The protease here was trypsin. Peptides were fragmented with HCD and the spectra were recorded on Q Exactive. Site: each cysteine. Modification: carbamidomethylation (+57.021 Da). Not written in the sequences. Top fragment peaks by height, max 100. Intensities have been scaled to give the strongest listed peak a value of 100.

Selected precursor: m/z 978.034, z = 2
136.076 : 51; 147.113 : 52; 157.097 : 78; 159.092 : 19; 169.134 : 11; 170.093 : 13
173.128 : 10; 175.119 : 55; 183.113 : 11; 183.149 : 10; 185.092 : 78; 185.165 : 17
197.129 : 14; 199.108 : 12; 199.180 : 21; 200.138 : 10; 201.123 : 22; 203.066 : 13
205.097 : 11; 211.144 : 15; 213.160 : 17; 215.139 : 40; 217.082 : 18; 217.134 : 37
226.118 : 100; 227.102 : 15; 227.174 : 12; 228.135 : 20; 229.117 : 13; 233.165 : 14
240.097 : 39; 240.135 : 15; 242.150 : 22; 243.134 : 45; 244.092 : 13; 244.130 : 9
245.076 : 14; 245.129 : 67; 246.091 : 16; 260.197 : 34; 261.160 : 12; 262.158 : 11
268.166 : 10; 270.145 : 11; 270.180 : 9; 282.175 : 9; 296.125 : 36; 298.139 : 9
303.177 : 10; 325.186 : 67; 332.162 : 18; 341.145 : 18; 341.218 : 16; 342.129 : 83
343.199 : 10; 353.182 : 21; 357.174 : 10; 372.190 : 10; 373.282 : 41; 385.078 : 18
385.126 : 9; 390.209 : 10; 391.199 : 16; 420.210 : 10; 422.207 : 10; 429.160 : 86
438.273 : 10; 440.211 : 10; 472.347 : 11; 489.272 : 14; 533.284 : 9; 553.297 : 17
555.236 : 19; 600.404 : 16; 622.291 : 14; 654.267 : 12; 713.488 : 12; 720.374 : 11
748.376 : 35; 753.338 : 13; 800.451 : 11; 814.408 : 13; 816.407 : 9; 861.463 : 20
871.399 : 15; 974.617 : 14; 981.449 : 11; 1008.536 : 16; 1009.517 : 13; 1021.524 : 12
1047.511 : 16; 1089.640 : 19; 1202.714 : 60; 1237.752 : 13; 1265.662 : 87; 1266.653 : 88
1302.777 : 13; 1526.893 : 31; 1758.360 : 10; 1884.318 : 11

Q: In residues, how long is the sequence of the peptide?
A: Number of residues: 17.

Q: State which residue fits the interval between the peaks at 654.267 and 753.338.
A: Spacing 99.071 -> valine (V), residue mass 99.068.

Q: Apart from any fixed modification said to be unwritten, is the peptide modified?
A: The answer is no.

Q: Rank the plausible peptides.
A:
  SPEDPQVLDNFLQVLIK: high, 99%

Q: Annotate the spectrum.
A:
- 147.113: y1
- 157.097: a2
- 185.092: b2
- 260.197: y2
- 296.125: b3-H2O
- 325.186: internal-PQV
- 341.145: internal-DPQ
- 341.218: internal-QVL
- 342.129: internal-PED
- 373.282: y3
- 429.160: b4
- 438.273: internal-PQVL
- 440.211: internal-DPQV
- 472.347: y4
- 553.297: internal-PQVLD
- 600.404: y5
- 654.267: b6
- 713.488: y6
- 753.338: b7
- 974.617: y8
- 981.449: b9
- 1089.640: y9
- 1202.714: y10
- 1526.893: y13

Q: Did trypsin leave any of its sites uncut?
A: No missed sites.

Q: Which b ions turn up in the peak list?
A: b2, b4, b6, b7 and b9.